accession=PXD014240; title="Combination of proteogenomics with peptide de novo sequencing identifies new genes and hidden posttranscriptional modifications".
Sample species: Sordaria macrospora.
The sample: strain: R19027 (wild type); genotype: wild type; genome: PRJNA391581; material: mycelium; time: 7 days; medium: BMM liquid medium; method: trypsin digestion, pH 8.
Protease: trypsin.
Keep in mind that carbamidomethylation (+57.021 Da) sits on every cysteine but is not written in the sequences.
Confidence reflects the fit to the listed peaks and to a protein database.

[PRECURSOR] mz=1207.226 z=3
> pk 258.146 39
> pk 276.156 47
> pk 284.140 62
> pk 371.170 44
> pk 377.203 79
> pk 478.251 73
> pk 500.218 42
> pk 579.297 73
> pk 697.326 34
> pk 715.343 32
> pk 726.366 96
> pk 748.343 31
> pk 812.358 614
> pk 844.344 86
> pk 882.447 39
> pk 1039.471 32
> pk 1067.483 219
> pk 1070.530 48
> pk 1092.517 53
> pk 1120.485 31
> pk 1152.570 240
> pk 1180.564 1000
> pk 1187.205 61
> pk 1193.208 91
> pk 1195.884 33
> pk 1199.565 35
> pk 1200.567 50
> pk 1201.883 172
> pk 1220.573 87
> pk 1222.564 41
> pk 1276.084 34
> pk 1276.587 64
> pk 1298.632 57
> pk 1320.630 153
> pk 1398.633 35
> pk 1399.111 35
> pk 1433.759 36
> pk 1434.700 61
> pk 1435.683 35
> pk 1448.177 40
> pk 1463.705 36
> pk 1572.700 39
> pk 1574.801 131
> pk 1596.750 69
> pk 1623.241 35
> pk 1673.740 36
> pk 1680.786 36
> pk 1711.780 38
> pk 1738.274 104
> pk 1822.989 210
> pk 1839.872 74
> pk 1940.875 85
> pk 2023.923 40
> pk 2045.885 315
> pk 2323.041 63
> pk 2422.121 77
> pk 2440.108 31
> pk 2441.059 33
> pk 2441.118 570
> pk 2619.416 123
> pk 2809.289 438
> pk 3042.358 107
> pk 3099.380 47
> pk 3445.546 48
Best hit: FYTERDPSAIPWSETGADYIVESTGVFTTTEK and a sodium ion in place of a proton (+21.982 Da), position not fixed by the fragments
Certainty: high
Neutral mass: 3618.656 Da
Fragment annotation: 1180.564: b10, 812.358: b6, 2045.885: b18, 1152.570: a10, 1067.483: b9, 1574.801: y14, 726.366: y6, 1220.573: y22++, 1940.875: y18, 377.203: y3, 2422.121: y22-H2O, 1839.872: y17, 579.297: y5, 478.251: y4, 284.140: int. PW, 1298.632: y12, 1200.567: y11 isotope, 1070.530: y10, 276.156: y2, 371.170: int. PWS, 500.218: int. PWSE, 258.146: y2-H2O, 882.447: y8, 1711.780: y15, 1463.705: b12, 1199.565: y11, 697.326: b5, 2440.108: y22